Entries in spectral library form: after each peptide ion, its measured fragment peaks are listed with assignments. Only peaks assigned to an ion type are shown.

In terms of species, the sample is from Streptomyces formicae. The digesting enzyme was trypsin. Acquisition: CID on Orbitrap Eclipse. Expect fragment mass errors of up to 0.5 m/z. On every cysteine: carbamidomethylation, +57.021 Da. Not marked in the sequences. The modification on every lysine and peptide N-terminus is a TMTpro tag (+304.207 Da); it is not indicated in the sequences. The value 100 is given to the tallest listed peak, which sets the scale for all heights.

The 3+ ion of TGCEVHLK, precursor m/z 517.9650
351.17 (52) <y3++> / 400.74 (31) <y4++> / 451.31 (93) <y1> /
452.27 (10) <y1 isotope> / 494.71 (100) <b6++> / 512.03 (16) <precursor-H2O+++> /
551.27 (39) <b7++> / 564.38 (71) <y2> / 565.37 (12) <y2 isotope> /
623.28 (4) <b3> / 701.45 (24) <y3> / 702.40 (6) <y3 isotope> /
752.33 (39) <b4> / 753.40 (11) <b4 isotope> / 851.41 (49) <b5> /
852.43 (18) <b5 isotope>
Reliability: 0.99

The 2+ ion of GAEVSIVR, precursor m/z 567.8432
175.06 (17) <y1> / 257.11 (17) <y2-NH3> / 274.21 (9) <y2> /
362.19 (14) <b1> / 433.27 (20) <b2> / 534.31 (15) <a3> /
558.82 (93) <precursor-H2O++> / 562.29 (71) <b3> / 573.34 (96) <y5> /
661.39 (36) <b4> / 702.49 (13) <y6> / 730.42 (30) <b5-H2O> /
748.43 (45) <b5> / 773.47 (25) <y7> / 833.53 (10) <a6> /
843.48 (33) <b6-H2O> / 861.52 (74) <b6> / 932.60 (8) <a7> /
960.63 (100) <b7> / 961.58 (14) <b7 isotope>
Reliability: 0.99

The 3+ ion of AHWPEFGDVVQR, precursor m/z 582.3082
257.13 (4) <b2++> / 350.11 (41) <b3++> / 376.22 (5) <b1> /
398.71 (7) <b4++> / 402.24 (5) <y3> / 463.21 (21) <b5++> /
485.25 (5) <a2> / 513.28 (71) <b2> / 514.16 (6) <b2 isotope> /
523.74 (100) <y9++> / 536.69 (14) <b6++> / 556.51 (16) <b7-H2O++> /
616.69 (22) <y10++> / 622.73 (6) <b8++> / 671.31 (9) <a3> /
673.33 (10) <y6> / 674.28 (5) <y6 isotope> / 699.37 (65) <b3> /
700.43 (16) <b3 isotope> / 820.40 (24) <y7> / 821.41 (8) <y7 isotope> /
949.39 (8) <y8> / 1046.48 (44) <y9> / 1047.53 (23) <y9 isotope>
Reliability: 0.99

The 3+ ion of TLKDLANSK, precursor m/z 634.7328
434.22 (9) <y1-NH3> / 451.25 (11) <y1> / 476.33 (8) <y6++ or b3++> /
533.95 (100) <b4++> / 538.35 (9) <y2> / 590.35 (28) <b5++> /
626.04 (49) <b6++> / 629.07 (8) <precursor-H2O+++> / 652.36 (12) <y3> /
682.94 (13) <b7++> / 692.36 (5) <y7++> / 723.46 (14) <y4> /
836.45 (39) <y5>
Reliability: 0.99